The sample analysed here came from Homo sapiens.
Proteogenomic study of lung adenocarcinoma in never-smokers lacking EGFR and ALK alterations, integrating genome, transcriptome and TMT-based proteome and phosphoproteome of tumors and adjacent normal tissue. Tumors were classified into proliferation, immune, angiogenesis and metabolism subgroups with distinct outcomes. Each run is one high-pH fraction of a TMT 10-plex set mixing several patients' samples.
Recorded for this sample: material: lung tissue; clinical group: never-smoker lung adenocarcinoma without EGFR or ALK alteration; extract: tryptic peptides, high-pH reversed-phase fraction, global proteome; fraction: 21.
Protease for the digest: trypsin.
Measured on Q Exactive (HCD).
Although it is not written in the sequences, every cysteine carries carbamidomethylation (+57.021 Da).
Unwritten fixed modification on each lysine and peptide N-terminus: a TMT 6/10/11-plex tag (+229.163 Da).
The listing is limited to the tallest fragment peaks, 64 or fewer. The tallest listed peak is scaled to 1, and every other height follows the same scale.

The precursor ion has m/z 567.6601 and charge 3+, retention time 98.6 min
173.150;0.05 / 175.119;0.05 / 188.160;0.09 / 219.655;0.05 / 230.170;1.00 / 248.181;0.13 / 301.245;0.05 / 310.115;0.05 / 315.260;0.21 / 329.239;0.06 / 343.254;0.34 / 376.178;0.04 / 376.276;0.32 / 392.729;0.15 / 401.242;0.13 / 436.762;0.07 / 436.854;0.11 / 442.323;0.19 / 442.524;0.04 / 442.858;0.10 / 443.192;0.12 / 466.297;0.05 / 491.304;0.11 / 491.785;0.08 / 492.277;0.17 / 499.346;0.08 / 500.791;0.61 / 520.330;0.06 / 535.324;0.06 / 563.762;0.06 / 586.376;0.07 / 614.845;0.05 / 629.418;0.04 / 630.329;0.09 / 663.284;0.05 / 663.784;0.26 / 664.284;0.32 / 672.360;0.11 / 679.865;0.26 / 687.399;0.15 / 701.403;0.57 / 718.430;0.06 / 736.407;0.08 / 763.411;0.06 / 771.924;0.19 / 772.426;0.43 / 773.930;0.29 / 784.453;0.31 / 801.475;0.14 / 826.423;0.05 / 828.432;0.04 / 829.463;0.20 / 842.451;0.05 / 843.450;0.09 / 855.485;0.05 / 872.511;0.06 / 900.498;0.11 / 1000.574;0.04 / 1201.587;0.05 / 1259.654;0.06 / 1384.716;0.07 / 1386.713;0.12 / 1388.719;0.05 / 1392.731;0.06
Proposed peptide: LVGSDQAPGRDK (prob. 99%)
Mods: only the fixed ones; Chemical formula: C67[13C]8H127N19[15N]2O23; Mass error: -2.2 ppm; Matched intensity: 60%; Cleavages seen: 9 of 11; Taxon: Homo sapiens; Observed mass: 1699.958 Da; Residues whose order the peaks leave open: P8-R10
Fragment annotation: 376.28 (y1 +K) | 491.30 (y2 +D) | 801.48 (y5 +PGR) | 401.24 (y5^2) | 872.51 (y6 +A) | 436.76 (y6^2) | 1000.57 (y7 +Q) | 500.79 (y7^2) | 1259.65 (y10 +GSD) | 630.33 (y10^2) | 679.87 (y11^2 +V) | 343.25 (b1 +L) | 442.32 (b2 +V) | 499.35 (b3 +G) | 586.38 (b4 +S) | 701.40 (b5 +D) | 829.46 (b6 +Q) | 900.50 (b7 +A) | 687.40 (y4-17) | 784.45 (y5-17) | 392.73 (y5-17^2) | 855.49 (y6-17) | 491.79 (y7-18^2) | 492.28 (y7-17^2) | 315.26 (a1) | 230.17 (intact tag)